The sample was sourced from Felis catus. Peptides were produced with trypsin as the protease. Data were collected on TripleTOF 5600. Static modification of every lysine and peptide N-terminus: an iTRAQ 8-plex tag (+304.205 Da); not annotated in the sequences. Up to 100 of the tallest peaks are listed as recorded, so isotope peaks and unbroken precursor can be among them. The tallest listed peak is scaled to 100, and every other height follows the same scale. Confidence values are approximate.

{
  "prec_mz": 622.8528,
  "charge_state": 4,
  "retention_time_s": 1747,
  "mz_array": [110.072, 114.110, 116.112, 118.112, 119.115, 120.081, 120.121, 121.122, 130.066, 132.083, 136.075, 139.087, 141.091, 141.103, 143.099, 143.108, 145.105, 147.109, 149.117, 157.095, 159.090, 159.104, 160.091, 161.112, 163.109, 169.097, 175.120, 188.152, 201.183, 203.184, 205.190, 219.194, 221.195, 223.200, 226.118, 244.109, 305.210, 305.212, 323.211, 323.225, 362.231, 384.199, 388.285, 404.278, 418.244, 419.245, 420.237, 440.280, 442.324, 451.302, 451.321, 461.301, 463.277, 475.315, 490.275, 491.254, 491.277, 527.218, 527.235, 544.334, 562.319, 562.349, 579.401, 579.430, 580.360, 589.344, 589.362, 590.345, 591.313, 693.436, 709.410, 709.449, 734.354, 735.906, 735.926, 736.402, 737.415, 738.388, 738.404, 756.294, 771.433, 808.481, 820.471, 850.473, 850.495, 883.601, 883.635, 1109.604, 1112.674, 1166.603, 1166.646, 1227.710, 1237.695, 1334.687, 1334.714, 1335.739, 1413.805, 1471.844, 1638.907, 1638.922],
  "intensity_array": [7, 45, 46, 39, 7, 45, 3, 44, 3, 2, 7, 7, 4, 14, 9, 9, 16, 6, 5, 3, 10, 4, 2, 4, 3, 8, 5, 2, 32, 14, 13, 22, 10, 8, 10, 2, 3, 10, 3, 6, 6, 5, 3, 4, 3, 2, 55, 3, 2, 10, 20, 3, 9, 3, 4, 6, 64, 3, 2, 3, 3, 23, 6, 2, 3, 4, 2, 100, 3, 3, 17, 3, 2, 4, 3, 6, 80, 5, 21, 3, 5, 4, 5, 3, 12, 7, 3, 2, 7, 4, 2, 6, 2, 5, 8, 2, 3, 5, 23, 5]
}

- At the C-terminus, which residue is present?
  Lysine (K).

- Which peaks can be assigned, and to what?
  114.110 tag reporter, 116.112 tag reporter, 118.112 tag reporter, 119.115 tag reporter, 120.121 tag reporter, 121.122 tag reporter, 141.103 PA-CO internal, 159.090 W immonium, 169.097 PA internal, 226.118 PAG internal, 244.109 GW internal, 305.212 cleaved tag, 420.237 b1, 451.321 y1, 463.277 a2, 491.277 b2, 562.349 a3, 590.345 b3, 735.906 y7^2, 736.402 y7^2 M+1, 737.415 b4, 771.433 y8^2, 850.495 b5, 883.635 y2, 1112.674 y4, 1227.710 y5, 1413.805 y6, 1638.907 y9

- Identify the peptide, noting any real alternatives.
  DAVFIPAGWDNDKK
Estimated probability: 0.99